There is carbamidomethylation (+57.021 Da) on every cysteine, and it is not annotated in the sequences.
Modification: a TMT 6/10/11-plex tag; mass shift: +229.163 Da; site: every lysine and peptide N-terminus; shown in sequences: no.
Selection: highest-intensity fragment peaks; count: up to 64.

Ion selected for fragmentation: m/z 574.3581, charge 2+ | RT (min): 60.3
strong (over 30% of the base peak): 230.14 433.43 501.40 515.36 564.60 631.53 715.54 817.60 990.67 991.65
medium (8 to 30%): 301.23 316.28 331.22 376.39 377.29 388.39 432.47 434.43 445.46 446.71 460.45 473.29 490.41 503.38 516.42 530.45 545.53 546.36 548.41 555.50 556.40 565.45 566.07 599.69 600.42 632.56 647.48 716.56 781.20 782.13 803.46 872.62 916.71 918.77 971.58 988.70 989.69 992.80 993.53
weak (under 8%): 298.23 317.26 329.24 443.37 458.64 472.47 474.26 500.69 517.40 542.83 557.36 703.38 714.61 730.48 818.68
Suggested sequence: TGLVDGK
Estimated confidence: firm, 99%
Alternatives: -
Formula: C45[13C]8H92N10[15N]2O15
Theoretical neutral mass: 1146.7014 Da
Share of listed intensity explained: 27%
Precursor neutral mass: 1146.702 Da
Order taken from the database: none
Peak labels: 331.22: b1, 376.39: y1, 388.39: b2, 433.43: y2, 434.43: y2 13C, 501.40: b3, 548.41: y3, 600.42: b4, 647.48: y4, 715.54: b5, 716.56: b5 13C, 817.60: y6, 818.68: y6 13C

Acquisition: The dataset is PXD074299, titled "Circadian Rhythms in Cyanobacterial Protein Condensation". The origin of the sample is Synechococcus elongatus PCC 7942 = FACHB-805. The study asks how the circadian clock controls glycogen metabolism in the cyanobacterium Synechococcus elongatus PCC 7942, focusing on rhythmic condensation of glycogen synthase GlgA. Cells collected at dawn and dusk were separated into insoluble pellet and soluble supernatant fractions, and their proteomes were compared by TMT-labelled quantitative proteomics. Cleavage enzyme: trypsin. These are CID spectra acquired on Orbitrap Fusion Lumos. The fragment scans are low resolution (about ±0.5 m/z).